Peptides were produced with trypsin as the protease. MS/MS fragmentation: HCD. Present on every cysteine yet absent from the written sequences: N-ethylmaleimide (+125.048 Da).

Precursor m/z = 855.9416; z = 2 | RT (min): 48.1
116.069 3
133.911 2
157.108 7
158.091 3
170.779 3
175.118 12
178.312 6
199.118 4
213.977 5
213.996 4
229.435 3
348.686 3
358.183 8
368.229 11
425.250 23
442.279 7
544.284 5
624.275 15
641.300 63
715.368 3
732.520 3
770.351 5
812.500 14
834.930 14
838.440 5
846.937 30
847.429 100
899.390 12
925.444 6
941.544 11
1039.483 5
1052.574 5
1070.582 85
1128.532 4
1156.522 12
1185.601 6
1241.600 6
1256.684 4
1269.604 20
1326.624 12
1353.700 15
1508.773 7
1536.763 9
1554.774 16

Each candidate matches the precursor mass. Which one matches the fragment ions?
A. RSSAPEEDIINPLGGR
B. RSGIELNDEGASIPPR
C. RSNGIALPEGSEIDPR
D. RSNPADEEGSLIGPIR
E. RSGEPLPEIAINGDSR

D; RSNPADEEGSLIGPIR.

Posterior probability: 0.99
Peak labels: 847.429 (precursor-NH3++); 1070.582 (y10+); 641.300 (b6+); 846.937 (precursor-H2O++); 425.250 (y4-NH3+); 1269.604 (b12+); 1554.774 (y15+); 624.275 (b6-NH3+); 1353.700 (y13+); 812.500 (y8+); 1156.522 (b11+); 1326.624 (b13+); 899.390 (b8+); 175.118 (y1+); 941.544 (y9+); 368.229 (y3-NH3+); 1536.763 (b15+); 358.183 (b3+); 157.108 (y1-H2O+); 442.279 (y4+); 1508.773 (a15+); 1185.601 (y11+); 1052.574 (y10-H2O+); 770.351 (b7+); 1128.532 (a11+); 158.091 (y1-NH3+)